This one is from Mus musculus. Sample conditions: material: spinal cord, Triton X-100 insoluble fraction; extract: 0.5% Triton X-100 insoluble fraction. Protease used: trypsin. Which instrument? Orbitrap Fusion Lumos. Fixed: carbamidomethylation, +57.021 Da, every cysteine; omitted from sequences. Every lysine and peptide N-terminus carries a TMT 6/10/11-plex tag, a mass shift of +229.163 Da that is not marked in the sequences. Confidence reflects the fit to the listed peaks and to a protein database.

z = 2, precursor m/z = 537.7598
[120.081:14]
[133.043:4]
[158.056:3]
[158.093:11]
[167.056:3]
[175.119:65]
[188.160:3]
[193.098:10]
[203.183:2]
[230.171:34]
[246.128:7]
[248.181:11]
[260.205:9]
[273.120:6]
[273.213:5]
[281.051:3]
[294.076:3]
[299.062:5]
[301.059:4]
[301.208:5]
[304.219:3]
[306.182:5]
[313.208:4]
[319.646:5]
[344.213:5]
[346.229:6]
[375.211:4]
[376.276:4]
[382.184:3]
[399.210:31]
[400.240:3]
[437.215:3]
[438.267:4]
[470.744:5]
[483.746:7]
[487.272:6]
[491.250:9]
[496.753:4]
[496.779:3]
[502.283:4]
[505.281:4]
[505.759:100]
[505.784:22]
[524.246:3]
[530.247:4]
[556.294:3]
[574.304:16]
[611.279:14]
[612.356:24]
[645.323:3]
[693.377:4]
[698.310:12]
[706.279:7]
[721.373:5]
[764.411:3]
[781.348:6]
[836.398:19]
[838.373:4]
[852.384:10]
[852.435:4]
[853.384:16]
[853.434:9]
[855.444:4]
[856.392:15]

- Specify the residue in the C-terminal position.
  Arginine, written R.

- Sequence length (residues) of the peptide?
  It has 7 residues.

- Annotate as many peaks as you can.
  y1 +R at 175.119; y3 +FD at 437.215; y4 +S at 524.246; y5 +S at 611.279; y6 +S at 698.310; y1-NH3 at 158.093; y2-NH3 at 273.120; b2-CH4SO at 400.240; b3-CH4SO at 487.272; b4-CH4SO at 574.304; b5-CH4SO at 721.373; b6-CH4SO at 836.398; p-CH4SO++ at 505.759; imm F at 120.081; intact tag at 230.171

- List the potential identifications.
  M[+15.9949]SSSFDR
Assignment confidence: firm

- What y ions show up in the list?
  y1, y3, y4, y5 and y6.

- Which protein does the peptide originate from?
  Myelin expression factor 2 (Myef2, Q8C854), residues 471 to 477.

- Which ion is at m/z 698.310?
  m/z 698.310 is labelled y6, which refers to the last 6 residues (SSSFDR), charge 1+.

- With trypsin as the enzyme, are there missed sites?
  Count: 0.